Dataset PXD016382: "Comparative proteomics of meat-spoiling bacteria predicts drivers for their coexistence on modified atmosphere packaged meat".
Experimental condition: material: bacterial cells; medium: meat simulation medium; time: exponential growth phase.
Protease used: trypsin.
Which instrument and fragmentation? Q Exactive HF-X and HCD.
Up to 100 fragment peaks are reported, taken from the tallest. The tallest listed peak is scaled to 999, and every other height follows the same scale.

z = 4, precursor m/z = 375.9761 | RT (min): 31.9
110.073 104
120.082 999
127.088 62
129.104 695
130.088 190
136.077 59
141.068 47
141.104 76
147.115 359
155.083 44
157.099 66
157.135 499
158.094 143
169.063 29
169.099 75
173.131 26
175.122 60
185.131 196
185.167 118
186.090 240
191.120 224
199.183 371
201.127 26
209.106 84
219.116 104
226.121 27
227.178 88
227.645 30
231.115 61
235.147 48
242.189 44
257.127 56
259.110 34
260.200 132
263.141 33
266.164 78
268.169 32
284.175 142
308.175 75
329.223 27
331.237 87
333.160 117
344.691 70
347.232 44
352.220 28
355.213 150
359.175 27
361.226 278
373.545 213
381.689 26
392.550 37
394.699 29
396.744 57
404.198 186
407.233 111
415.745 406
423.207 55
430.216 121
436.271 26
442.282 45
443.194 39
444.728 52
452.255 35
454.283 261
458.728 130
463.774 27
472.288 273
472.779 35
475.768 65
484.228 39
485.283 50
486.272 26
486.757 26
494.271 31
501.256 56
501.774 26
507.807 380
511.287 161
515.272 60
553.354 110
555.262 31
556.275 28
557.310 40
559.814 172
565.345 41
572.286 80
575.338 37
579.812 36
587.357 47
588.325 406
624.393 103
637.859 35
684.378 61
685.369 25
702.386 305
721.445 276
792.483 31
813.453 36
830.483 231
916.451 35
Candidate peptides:
1. IIVGPANDRPHAIK, firm
Theoretical neutral mass: 1499.8572 Da
Explained intensity: 27%
Backbone bonds with an ion: 8 of 13
Protein: PTS sugar transporter subunit IIB (C122C_0631, A0A9Q3SWD8)
Protein positions: 104-117
Taxon: Leuconostoc gasicomitatum
Peak identities: immonium H 110.073, y1-H2O 129.104, y1-NH3 130.088, y1 147.115, a2 199.183, internal GPA 226.121, b2 227.178, y2-H2O 242.189, y2 260.200, y3 331.237, y10(3+) 373.545, y11(3+) 392.550, y8(2+) 475.768, y9(2+) 511.287, y10(2+) 559.814, y11-NH3(2+) 579.812, y11(2+) 588.325, y12(2+) 637.859